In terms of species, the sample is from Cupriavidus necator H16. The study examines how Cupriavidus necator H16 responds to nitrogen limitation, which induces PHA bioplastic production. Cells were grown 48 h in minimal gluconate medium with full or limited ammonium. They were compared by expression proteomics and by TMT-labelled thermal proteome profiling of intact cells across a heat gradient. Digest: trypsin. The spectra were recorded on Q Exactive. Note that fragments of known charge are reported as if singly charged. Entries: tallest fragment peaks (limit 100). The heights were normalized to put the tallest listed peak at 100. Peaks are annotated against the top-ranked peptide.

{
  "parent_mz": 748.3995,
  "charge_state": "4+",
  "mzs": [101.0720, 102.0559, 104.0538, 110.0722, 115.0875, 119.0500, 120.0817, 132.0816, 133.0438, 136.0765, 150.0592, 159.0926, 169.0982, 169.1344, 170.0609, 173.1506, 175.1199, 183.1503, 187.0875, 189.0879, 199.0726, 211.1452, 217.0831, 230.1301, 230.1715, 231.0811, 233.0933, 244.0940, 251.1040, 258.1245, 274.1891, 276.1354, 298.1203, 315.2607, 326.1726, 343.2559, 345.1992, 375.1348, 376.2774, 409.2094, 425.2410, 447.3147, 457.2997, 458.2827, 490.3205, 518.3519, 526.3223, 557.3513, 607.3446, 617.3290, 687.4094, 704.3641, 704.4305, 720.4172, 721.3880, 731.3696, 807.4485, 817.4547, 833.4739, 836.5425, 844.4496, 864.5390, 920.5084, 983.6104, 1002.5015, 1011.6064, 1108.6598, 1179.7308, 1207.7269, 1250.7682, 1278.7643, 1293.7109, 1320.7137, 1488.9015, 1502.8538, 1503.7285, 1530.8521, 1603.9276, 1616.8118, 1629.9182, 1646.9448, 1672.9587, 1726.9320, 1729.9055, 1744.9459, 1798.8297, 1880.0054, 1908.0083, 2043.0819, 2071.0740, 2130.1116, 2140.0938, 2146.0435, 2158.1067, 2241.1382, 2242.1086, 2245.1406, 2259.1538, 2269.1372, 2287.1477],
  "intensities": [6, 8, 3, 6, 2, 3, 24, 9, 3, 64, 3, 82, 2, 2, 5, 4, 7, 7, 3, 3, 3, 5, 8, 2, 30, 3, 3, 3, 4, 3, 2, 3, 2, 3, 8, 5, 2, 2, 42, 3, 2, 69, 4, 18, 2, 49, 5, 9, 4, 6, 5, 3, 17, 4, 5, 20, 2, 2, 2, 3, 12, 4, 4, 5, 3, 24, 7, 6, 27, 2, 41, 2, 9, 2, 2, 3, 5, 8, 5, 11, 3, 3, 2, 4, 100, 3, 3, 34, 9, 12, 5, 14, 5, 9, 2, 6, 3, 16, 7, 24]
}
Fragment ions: y1 at 376.2774; y2 at 447.3147; y3 at 518.3519; y4 at 704.4305; y5 at 833.4739; y6 at 920.5084; b1 at 343.2559; b2 at 458.2827; b3 at 557.3513; b4 at 720.4172; b5 at 807.4485; b9 at 1320.7137; b11 at 1530.8521; b12 at 1629.9182; b13 at 1744.9459; b14 at 1908.0083; b15 at 2071.0740; b16 at 2158.1067; b17 at 2287.1477; y4-17 at 687.4094; b13-18 at 1726.9320; b16-18 at 2140.0938; b17-18 at 2269.1372; a1 at 315.2607; a11 at 1502.8538; a14 at 1880.0054; a15 at 2043.0819; a16 at 2130.1116; a17 at 2259.1538; internal-PL-28 at 183.1503; internal-SE-28 at 189.0879; internal-SE-18 at 199.0726; internal-PL at 211.1452; internal-SE at 217.0831; internal-WA-28 at 230.1301; internal-YS-18 at 233.0933; internal-YS at 251.1040; internal-WA at 258.1245; internal-PLVD at 425.2410; imm Q at 101.0720; imm E at 102.0559; imm Y at 136.0765; imm W at 159.0926; cleaved tag at 230.1715
Sequences that fit:
- (tmt)-LDVYSQQTRPLVDYYSEWAAK(tmt) - 99%
PTMs: a TMT 6/10/11-plex tag on the N-terminus and a TMT 6/10/11-plex tag on K21; Elemental formula: C132[13C]8H210N30[15N]2O40; Monoisotopic mass: 2989.5591 Da; Precursor error: +3.3 ppm; Intensity explained: 68%; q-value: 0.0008; Organism: Cupriavidus necator; Measured neutral mass: 2989.569 Da; Order not fixed by the main ion series: Q6-R9, P10-L11